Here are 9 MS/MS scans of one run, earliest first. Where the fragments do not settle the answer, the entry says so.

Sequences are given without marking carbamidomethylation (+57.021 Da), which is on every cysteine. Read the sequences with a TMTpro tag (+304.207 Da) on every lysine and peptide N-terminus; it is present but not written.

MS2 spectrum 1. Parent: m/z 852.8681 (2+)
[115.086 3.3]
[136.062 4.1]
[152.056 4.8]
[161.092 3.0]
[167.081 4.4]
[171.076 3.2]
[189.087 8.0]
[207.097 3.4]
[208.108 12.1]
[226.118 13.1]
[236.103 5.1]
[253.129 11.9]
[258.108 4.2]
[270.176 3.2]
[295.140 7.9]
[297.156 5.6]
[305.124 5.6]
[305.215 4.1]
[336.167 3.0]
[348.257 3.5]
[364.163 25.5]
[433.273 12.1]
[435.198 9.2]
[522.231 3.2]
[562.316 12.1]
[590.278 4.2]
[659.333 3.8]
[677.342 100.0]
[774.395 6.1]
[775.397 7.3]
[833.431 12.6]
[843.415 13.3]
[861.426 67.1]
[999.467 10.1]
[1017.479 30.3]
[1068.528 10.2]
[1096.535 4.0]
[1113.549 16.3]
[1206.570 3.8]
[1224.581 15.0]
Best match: QEDPSSS(ph)PQASTS - 75%; else QEDPSS(ph)SPQASTS - 20%
Species: Mus musculus
Neutral mass: 1703.722 Da
Identified fragments for the first candidate: y2-H2O = 189.087, y2 = 207.097, int(PQ) = 226.118, int(PQA) = 297.156, whole tag = 305.215, b1 = 433.273, b2 = 562.316, y6 = 590.278, b3-H2O = 659.333, b3 = 677.342, b4 = 774.395, a5 = 833.431, b5-H2O = 843.415, b5 = 861.426, b7-H3PO4 = 1017.479

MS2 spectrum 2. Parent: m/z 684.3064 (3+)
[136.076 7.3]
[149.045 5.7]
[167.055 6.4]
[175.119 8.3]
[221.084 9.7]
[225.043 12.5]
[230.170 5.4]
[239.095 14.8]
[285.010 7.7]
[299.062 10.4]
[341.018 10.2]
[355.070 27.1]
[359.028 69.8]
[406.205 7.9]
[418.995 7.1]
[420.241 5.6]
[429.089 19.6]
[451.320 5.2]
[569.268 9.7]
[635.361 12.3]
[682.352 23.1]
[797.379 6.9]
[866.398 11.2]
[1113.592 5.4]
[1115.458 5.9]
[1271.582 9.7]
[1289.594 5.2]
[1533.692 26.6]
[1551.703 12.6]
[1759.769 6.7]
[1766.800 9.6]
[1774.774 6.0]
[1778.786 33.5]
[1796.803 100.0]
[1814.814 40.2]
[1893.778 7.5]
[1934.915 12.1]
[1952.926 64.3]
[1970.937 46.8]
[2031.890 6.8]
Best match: DSYSSSRS(ph)DLYSSGR - 30%; else DS(ph)YSSSRSDLYSSGR - 25%; else DSYS(ph)SSRSDLYSSGR - 15%; else DSYSS(ph)SRSDLYSSGR - 15%
Neutral mass: 2049.897 Da
Identified fragments for the first candidate: imm Y = 136.076, y1 = 175.119, y4 = 406.205, b1 = 420.241, y5 = 569.268, y6 = 682.352, y7 = 797.379, y8-H3PO4 = 866.398, b9-H3PO4 = 1271.582, y14-H3PO4 = 1533.692

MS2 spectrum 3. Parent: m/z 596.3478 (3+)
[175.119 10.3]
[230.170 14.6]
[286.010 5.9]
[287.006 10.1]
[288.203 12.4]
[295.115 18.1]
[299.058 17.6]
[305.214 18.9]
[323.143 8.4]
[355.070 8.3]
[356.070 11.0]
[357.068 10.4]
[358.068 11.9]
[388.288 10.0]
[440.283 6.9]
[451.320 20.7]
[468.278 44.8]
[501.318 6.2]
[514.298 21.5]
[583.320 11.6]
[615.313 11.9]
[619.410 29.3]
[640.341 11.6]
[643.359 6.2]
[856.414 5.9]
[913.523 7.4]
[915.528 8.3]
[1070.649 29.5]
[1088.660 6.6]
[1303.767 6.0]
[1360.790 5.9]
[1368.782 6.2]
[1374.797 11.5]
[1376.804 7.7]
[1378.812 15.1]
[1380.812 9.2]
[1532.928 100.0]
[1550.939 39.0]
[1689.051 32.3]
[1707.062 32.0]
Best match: KTYS(ph)PAK - 90%
PTMs: phosphorylation on S4
Species: Mus musculus
Neutral mass: 1786.022 Da
Order taken from the database: K1-Y3, P5-A6
Identified fragments: whole tag = 305.214, y1 = 451.320, b3^2+ = 501.318, y3 = 619.410, b4-H3PO4 = 1070.649

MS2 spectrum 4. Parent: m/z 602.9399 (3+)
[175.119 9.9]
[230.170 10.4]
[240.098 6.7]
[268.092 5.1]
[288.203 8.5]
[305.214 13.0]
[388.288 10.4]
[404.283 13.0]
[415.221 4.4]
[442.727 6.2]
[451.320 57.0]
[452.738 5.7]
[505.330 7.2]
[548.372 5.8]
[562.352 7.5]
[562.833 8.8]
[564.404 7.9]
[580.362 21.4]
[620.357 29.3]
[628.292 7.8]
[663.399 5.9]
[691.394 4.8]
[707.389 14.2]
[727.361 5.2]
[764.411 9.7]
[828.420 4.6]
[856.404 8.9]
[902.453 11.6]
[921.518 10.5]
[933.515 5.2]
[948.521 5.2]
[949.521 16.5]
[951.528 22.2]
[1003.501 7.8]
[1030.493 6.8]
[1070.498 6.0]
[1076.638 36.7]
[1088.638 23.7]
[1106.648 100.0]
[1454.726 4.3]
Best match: VTDSGS(ph)S(ph)EEK - 99%
PTMs: phosphorylation on S6 and phosphorylation on S7
Species: Mus musculus
Neutral mass: 1805.798 Da
Order taken from the database: S6-E8
Identified fragments: whole tag = 305.214, b1 = 404.283, y1 = 451.320, b2 = 505.330, y2-H2O = 562.352, y2 = 580.362, b3 = 620.357, y3-H2O = 691.394, b4 = 707.389, b5 = 764.411

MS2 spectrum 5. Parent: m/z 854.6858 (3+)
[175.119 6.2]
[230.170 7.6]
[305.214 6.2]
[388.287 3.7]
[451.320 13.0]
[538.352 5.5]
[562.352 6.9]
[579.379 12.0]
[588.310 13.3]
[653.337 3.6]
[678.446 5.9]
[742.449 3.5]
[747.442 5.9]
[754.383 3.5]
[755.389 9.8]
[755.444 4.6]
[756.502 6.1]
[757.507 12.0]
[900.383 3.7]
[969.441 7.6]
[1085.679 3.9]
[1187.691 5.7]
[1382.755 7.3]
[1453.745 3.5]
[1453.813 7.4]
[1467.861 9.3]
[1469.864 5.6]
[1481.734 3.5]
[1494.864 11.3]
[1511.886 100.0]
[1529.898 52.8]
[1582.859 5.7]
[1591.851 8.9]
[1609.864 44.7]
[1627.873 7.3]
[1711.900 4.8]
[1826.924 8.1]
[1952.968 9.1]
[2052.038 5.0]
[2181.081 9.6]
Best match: VSADSEEDNDEPS(ph)PTEWDR - 40%; else VSADSEEDNDEPSPT(ph)EWDR - 15%
Neutral mass: 2561.036 Da
Identified fragments for the first candidate: y1 = 175.119, whole tag = 305.214, b3 = 562.352, y8-H3PO4 = 969.441

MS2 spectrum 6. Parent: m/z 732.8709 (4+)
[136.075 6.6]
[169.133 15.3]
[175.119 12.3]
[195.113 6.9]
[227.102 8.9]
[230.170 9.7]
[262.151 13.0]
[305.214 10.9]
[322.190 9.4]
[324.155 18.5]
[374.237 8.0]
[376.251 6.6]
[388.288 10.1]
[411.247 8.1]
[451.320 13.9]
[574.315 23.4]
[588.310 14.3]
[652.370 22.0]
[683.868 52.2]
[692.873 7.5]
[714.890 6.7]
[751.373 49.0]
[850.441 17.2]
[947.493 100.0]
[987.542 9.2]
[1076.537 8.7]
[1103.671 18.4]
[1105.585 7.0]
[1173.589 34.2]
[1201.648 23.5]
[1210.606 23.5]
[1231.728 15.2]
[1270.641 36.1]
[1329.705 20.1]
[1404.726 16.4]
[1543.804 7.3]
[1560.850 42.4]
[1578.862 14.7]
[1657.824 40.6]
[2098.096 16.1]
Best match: AES(ph)PKQVDDPPEPVYANVER - 99%
PTMs: phosphorylation on S3
Species: Mus musculus
Neutral mass: 2927.454 Da
Order taken from the database: E2-K5, A16-E19
Identified fragments: imm Y = 136.075, y1 = 175.119, int(PP) = 195.113, int(PE) = 227.102, whole tag = 305.214, int(PPE) = 324.155, b1 = 376.251, b3-H3PO4 = 574.315, y5 = 588.310, b7^2+ = 714.890, y6 = 751.373, y7 = 850.441, y8 = 947.493, int(PKQVDD) = 987.542, y9 = 1076.537, b5-H3PO4 = 1103.671, y10 = 1173.589, b5 = 1201.648, b6-H3PO4 = 1231.728, y11 = 1270.641, b6 = 1329.705, b8 = 1543.804, b9-H3PO4 = 1560.850

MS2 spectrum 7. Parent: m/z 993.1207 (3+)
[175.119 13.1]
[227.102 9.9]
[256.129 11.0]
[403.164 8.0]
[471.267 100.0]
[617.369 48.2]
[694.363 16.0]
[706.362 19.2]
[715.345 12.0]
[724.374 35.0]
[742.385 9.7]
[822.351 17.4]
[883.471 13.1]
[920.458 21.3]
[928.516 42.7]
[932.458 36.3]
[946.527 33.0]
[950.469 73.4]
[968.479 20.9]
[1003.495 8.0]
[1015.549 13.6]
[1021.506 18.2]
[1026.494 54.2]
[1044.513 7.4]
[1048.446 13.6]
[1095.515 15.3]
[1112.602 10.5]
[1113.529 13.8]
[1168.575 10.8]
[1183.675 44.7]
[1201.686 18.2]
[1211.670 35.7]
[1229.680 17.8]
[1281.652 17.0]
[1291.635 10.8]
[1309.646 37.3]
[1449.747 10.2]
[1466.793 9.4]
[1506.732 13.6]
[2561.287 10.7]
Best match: SRS(ph)PVDSPVPASM(ox)FAPEPSS(ph)PGAAR - 80%; else SRS(ph)PVDSPVPASM(ox)FAPEPS(ph)SPGAAR - 10%; else S(ph)RSPVDSPVPASM(ox)FAPEPSS(ph)PGAAR - 10%
Species: Mus musculus
Neutral mass: 2976.340 Da
Identified fragments for the first candidate: y1 = 175.119, int(PE) = 227.102, int(PAS) = 256.129, y8-NH3^2+ = 403.164, y5 = 471.267, b3-H3PO4 = 617.369, b3 = 715.345, y8-H3PO4 = 724.374, y8 = 822.351, b6-H3PO4 = 928.516, y10-H3PO4 = 950.469, b7-H3PO4 = 1015.549, y11-H3PO4 = 1021.506, b6 = 1026.494, y10 = 1048.446, b7-H2O = 1095.515, b8-H3PO4 = 1112.602, b7 = 1113.529, y12-H3PO4 = 1168.575, b9-H3PO4 = 1211.670, a9 = 1281.652, b9-H2O = 1291.635, b9 = 1309.646, b12-H3PO4 = 1466.793

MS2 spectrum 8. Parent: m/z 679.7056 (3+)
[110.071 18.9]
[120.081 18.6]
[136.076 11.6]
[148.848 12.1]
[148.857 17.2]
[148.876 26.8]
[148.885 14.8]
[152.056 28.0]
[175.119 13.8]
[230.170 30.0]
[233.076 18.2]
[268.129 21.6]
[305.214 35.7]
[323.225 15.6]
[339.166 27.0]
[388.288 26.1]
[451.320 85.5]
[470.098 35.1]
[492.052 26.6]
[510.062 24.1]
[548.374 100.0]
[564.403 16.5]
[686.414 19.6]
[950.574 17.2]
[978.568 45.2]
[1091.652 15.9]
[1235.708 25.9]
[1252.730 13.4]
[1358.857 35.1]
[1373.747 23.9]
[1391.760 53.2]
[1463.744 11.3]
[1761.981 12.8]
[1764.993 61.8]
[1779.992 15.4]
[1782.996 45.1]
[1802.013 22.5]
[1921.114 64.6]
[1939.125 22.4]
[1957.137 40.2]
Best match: RFIQELSGSS(ph)PK - 80%; else RFIQELSGS(ph)SPK - 10%
Species: Mus musculus
Neutral mass: 2036.095 Da
Identified fragments for the first candidate: imm F = 120.081, whole tag = 305.214, y1 = 451.320, y2 = 548.374, a5 = 950.574, b5 = 978.568, b6 = 1091.652, b8 = 1235.708, b10-H3PO4 = 1391.760

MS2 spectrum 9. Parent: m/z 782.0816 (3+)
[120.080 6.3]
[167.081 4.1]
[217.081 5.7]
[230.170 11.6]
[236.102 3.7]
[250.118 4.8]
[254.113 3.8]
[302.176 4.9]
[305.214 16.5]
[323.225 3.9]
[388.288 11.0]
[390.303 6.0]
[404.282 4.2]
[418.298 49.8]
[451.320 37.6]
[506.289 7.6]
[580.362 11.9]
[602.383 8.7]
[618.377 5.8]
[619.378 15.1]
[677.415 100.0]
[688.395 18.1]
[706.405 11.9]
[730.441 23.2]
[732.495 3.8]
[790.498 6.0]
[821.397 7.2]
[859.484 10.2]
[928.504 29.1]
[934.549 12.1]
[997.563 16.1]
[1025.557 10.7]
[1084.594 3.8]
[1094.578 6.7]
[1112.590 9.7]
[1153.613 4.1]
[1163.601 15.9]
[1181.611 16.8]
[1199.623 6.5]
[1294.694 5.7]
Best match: LPSQES(ph)PSSLGSLPEK - 95%
PTMs: phosphorylation on S6
Species: Mus musculus
Neutral mass: 2343.223 Da
Order taken from the database: P2-S3, S6-L10, G11-S12
Identified fragments: whole tag = 305.214, a1 = 390.303, b1 = 418.298, y1 = 451.320, y2 = 580.362, b3 = 602.383, y3 = 677.415, b4 = 730.441, y4 = 790.498, b5 = 859.484, b6-H3PO4 = 928.504, y6 = 934.549, b7-H3PO4 = 1025.557, b8-H3PO4 = 1112.590, b9-H3PO4 = 1199.623

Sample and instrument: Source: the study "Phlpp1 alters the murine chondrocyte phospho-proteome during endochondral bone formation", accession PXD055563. The sample material stems from Mus musculus. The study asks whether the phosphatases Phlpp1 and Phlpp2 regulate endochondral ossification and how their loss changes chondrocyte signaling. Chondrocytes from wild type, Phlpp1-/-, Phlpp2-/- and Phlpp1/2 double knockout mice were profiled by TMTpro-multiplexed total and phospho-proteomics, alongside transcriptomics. The protease used was trypsin. Source instrument: Orbitrap Fusion Lumos.